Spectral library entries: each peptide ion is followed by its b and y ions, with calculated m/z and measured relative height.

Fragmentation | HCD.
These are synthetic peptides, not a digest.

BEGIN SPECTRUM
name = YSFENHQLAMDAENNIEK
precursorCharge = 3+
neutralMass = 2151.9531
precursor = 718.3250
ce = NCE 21
Product m/z | norm. int. | label
----- | ----- | -----
147.113 | 15 | y1
251.103 | 46 | b2
276.155 | 15 | y2
389.239 | 5 | y3
409.206 | 8 | y7 2+
453.691 | 13 | b7 2+
466.720 | 10 | y8 2+
503.282 | 5 | y4
510.233 | 41 | b8 2+
527.214 | 3 | b4
532.240 | 54 | y9 2+
545.751 | 77 | b9 2+
567.758 | 13 | y10 2+
611.271 | 31 | b10 2+
617.325 | 26 | y5
624.300 | 3 | y11 2+
668.785 | 64 | b11 2+
688.330 | 3 | y12 2+
704.304 | 26 | b12 2+
746.368 | 51 | y6
756.859 | 8 | y13 2+
768.825 | 8 | b13 2+
778.315 | 5 | b6
813.881 | 15 | y14 2+
817.405 | 56 | y7
825.846 | 5 | b14 2+
878.402 | 21 | y15 2+
882.868 | 8 | b15 2+
906.374 | 8 | b7
932.432 | 100 | y8
939.410 | 10 | b16 2+
951.936 | 97 | y16 2+
995.452 | 54 | y17 2+
1003.931 | 13 | b17 2+
1019.458 | 18 | b8
1063.472 | 72 | y9
1090.495 | 36 | b9
1134.510 | 36 | y10
1221.536 | 8 | b10
1336.563 | 3 | b11
END SPECTRUM

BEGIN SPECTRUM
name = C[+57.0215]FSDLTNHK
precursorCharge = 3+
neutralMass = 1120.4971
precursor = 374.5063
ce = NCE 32
Product m/z | norm. int. | label
----- | ----- | -----
147.113 | 100 | y1
250.135 | 6 | y4 2+
284.172 | 54 | y2
306.677 | 16 | y5 2+
308.106 | 45 | b2
395.138 | 31 | b3
398.215 | 40 | y3
407.706 | 18 | y7 2+
499.262 | 89 | y4
510.165 | 38 | b4
612.346 | 32 | y5
727.373 | 28 | y6
814.405 | 24 | y7
END SPECTRUM

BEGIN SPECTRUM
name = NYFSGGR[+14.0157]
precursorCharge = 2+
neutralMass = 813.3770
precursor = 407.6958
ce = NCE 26
Product m/z | norm. int. | label
----- | ----- | -----
189.135 | 6 | y1
269.143 | 2 | y5 2+
278.114 | 12 | b2
303.178 | 11 | y3
350.674 | 1 | y6 2+
390.210 | 51 | y4
425.182 | 8 | b3
537.278 | 100 | y5
700.341 | 5 | y6
END SPECTRUM

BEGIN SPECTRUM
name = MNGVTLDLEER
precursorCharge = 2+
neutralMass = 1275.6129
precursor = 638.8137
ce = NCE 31
Product m/z | norm. int. | label
----- | ----- | -----
175.119 | 8 | y1
246.091 | 21 | b2
303.112 | 32 | b3
304.162 | 11 | y2
402.181 | 3 | b4
433.204 | 5 | y3
438.227 | 1 | y7 2+
546.288 | 20 | y4
661.315 | 27 | y5
774.399 | 25 | y6
875.447 | 100 | y7
974.515 | 10 | y8
1031.537 | 38 | y9
1145.580 | 11 | y10
END SPECTRUM

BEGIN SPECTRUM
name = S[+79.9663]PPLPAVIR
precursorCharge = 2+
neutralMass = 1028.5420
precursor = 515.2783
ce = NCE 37
Product m/z | norm. int. | label
----- | ----- | -----
175.119 | 12 | y1
278.184 | 7 | y5 2+
288.203 | 3 | y2
362.111 | 2 | b3
383.253 | 2 | y7 2+
387.271 | 2 | y3
431.779 | 8 | y8 2+
458.309 | 4 | y4
555.361 | 90 | y5
668.445 | 72 | y6
765.498 | 100 | y7
END SPECTRUM